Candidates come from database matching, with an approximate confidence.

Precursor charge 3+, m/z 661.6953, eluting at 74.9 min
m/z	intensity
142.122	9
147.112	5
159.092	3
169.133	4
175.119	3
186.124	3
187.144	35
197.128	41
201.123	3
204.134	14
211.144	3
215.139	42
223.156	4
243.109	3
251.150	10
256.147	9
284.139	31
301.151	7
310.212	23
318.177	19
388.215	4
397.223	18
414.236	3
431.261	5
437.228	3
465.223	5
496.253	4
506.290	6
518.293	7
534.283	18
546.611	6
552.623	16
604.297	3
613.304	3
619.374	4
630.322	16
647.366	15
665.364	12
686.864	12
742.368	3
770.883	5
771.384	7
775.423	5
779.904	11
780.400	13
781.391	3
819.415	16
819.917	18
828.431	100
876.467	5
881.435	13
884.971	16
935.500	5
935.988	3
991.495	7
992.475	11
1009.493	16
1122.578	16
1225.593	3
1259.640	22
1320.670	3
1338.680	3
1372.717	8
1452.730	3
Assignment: ITIPWLHIQTDFSLNGK (secure, 99%)
Elemental formula: C93H143N23O25; Calculated mass: 1982.0625 Da; Error: +0.8 ppm; Matched intensity: 86%; Bonds covered: 15 of 16; From protein: Hemolymph juvenile hormone binding protein (PSYICH_LOCUS113, A0A9P0CGA9); Species: Psylliodes chrysocephalus; Order not shown by the fragments: T10-D11
Interpreted peaks: 147.112 -> y1; 159.092 -> imm W; 186.124 -> y2-H2O; 187.144 -> a2; 197.128 -> b2-H2O; 201.123 -> internal-SL; 204.134 -> y2; 211.144 -> internal-IP; 215.139 -> b2; 223.156 -> internal-LH-CO; 251.150 -> internal-LH; 256.147 -> internal-PW-CO; 284.139 -> internal-PW; 301.151 -> y3-NH3; 310.212 -> b3-H2O; 318.177 -> y3; 397.223 -> internal-IPW; 414.236 -> y4-NH3; 431.261 -> y4; 437.228 -> internal-WLH; 518.293 -> y5; 534.283 -> internal-PWLH; 552.623 -> y14³⁺; 630.322 -> y11²⁺; 647.366 -> internal-PWLHI; 665.364 -> y6; 686.864 -> y12²⁺; 771.384 -> y13-NH3²⁺; 775.423 -> internal-PWLHIQ; 779.904 -> y13²⁺; 780.400 -> y13²⁺ iso1; 819.917 -> y14-NH3²⁺; 828.431 -> y14²⁺; 876.467 -> y15-NH3²⁺; 881.435 -> y8; 884.971 -> y15²⁺; 935.500 -> y16²⁺; 992.475 -> y9-NH3; 1009.493 -> y9; 1122.578 -> y10; 1259.640 -> y11; 1372.717 -> y12

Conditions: Organism: Psylliodes chrysocephalus. The study asks whether the microRNA pathway regulates obligatory summer dormancy (aestivation) in the cabbage stem flea beetle. Female adults fed dsRNA against Dicer-1 and Drosha, or control dsRNA against GFP, were sampled before aestivation (5 days) and during aestivation (15 days), with controls also at 30 days. Whole-body proteomes were compared by label-free quantification. Sample conditions: material: whole body, adult females (pool of 4). The digest was prepared with trypsin. For these measurements the instrument was Q Exactive and fragmentation was done by HCD.